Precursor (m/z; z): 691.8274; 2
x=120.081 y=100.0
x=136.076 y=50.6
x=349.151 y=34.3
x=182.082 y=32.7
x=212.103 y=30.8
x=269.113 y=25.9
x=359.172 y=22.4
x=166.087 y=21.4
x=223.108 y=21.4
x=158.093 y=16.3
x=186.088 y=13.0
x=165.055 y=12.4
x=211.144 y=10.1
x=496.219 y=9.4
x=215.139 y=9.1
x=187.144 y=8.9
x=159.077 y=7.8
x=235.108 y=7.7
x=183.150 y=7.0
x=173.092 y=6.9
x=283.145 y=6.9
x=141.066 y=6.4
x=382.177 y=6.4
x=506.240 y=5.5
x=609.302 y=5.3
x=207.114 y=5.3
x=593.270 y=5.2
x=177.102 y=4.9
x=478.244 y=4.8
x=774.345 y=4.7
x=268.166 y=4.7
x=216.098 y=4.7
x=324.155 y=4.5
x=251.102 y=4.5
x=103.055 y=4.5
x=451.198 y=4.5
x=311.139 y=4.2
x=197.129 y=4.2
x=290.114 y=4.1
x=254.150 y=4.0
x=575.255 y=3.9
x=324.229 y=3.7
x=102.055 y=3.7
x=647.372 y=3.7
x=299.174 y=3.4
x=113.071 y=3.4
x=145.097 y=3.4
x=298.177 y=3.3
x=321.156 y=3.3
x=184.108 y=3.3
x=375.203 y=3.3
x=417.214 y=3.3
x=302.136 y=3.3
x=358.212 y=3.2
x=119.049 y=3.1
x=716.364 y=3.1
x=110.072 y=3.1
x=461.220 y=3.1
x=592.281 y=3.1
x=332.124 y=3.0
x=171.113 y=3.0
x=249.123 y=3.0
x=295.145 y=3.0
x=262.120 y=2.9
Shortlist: {"NAYFLPNFFSY": 0.99}
Mods: none; Theoretical neutral mass: 1381.6343 Da; Error: +4.3 ppm; Backbone bonds with an ion: 6 of 10; Neutral mass: 1381.640 Da
Fragment ions: 120.081 -> imm F; 136.076 -> imm Y; 158.093 -> a2; 182.082 -> y1; 183.150 -> LP-28 internal; 184.108 -> PN-28 internal; 186.088 -> b2; 207.114 -> AY-28 internal; 211.144 -> LP internal; 212.103 -> PN internal; 235.108 -> AY internal; 251.102 -> y2-18; 262.120 -> NF internal; 269.113 -> y2; 283.145 -> YF-28 internal; 295.145 -> FF internal; 311.139 -> YF internal; 321.156 -> a3; 332.124 -> b3-17; 349.151 -> b3; 358.212 -> FLP internal; 359.172 -> PNF internal; 382.177 -> AYF internal; 496.219 -> b4; 506.240 -> PNFF internal; 592.281 -> b5-17; 593.270 -> PNFFS internal; 609.302 -> b5; 774.345 -> y6

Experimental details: Protease for the digest: trypsin. Spectra were acquired by HCD fragmentation.